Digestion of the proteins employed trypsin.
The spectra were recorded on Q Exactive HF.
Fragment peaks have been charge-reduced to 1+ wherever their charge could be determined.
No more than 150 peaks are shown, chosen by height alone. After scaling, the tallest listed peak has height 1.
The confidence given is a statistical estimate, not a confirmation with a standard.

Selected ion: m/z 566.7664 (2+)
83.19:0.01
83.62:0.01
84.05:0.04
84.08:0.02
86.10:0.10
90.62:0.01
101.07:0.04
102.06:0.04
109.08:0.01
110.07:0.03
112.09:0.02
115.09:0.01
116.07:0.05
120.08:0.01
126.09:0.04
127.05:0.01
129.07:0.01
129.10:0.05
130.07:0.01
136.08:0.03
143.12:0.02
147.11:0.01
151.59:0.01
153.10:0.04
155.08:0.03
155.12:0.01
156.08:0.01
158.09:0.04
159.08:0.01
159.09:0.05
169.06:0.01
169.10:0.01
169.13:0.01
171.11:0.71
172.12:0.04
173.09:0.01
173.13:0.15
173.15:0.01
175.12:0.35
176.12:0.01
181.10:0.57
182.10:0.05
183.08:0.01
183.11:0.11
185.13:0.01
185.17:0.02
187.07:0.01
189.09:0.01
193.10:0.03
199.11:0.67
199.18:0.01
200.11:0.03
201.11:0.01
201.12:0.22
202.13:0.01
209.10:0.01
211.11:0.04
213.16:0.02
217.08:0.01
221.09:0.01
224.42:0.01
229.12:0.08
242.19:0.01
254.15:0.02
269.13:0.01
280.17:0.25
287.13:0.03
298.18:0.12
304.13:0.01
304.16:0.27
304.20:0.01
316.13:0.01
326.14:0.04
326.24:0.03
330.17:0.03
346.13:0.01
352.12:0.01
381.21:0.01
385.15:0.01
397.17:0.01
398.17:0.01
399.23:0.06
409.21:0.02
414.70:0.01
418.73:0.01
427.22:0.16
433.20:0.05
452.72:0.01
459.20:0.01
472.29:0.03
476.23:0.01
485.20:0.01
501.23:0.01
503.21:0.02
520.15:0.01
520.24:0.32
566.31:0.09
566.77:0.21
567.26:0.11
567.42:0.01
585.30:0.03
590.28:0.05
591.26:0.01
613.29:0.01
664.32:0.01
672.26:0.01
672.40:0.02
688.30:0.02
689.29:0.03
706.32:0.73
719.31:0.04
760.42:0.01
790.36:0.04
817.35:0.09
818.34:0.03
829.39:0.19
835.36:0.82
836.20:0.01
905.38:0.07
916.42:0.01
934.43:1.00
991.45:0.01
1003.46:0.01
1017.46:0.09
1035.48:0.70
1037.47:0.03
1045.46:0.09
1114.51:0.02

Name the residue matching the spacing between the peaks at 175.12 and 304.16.
The spacing of 129.04 matches glutamate (E), whose residue mass is 129.04.

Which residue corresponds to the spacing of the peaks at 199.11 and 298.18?
The distance between the peaks is 99.07, which fits the residue mass of valine (V), 99.07.

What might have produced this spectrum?
1. PTVEWSEER [0.99]

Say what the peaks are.
y7+ = 934.43 | y6+ = 835.36 | y5+ = 706.32 | a2+ = 171.11 | y8+ = 1035.48 | b2+ = 199.11 | b2-H2O+ = 181.10 | y1+ = 175.12 | y4+ = 520.24 | y2+ = 304.16 | b3-H2O+ = 280.17 | int(TV) = 201.12 | parent++ = 566.77 | b4+ = 427.22 | int(TV-CO) = 173.13 | b3+ = 298.18 | int(TV-H2O) = 183.11 | y6-H2O+ = 817.35 | y8-H2O+ = 1017.46 | int(VE) = 229.12 | a4+ = 399.23 | y3+ = 433.20 | b2-H2O+ isotope = 182.10 | immonium W = 159.09 | int(VE-H2O) = 211.11 | a2+ isotope = 172.12 | y1-NH3+ = 158.09 | immonium E-H2O = 84.05 | immonium E = 102.06 | b2+ isotope = 200.11 | int(TVE) = 330.17 | y5-NH3+ = 689.29 | y2-NH3+ = 287.13 | y6-NH3+ = 818.34 | y4-NH3+ = 503.21 | y5-H2O+ = 688.30 | immonium R-NH3 = 112.09 | b4-H2O+ = 409.21 | int(EW) = 316.13 | y7-H2O+ = 916.42 | int(SE) = 217.08 | int(SEE) = 346.13 | int(TV) isotope = 202.13 | int(SE-CO) = 189.09 | y1+ isotope = 176.12 | y7-NH3++ = 459.20

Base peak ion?
Ion: y7+. m/z: 934.43. Corresponds to the last 7 residues (VEWSEER), charge 1+.

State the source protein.
Elongation factor 1-alpha (SMACR_03426, A0A8S8ZCE2), residues 452 to 460.

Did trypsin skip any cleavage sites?
Count: 0.

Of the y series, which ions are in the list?
y1, y2, y3, y4, y5, y6, y7 and y8.